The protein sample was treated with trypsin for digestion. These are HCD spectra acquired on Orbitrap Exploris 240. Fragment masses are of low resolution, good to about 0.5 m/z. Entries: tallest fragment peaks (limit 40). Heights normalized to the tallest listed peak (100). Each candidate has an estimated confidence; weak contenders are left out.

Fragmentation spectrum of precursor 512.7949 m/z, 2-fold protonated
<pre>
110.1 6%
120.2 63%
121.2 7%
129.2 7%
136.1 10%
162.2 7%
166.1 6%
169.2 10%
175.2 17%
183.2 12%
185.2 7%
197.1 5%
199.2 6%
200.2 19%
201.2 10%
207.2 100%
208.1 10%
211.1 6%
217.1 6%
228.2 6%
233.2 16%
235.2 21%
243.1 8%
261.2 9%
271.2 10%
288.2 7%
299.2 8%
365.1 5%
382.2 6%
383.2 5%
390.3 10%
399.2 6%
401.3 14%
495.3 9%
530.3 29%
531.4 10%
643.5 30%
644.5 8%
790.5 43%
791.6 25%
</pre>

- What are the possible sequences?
  SFFLEIIR, firm, 99%

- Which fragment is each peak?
  120.2 [imm. F]; 175.2 [y1]; 207.2 [a2]; 217.1 [b2-H2O]; 235.2 [b2]; 271.2 [y2-NH3]; 288.2 [y2]; 382.2 [b3]; 401.3 [y3]; 495.3 [b4]; 530.3 [y4]; 531.4 [y4 iso1]; 643.5 [y5]; 644.5 [y5 iso1]; 790.5 [y6]; 791.6 [y6 iso1]

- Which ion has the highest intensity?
  Identity of m/z 207.2: a2 - the first 2 residues (SF), charge 1+, minus CO.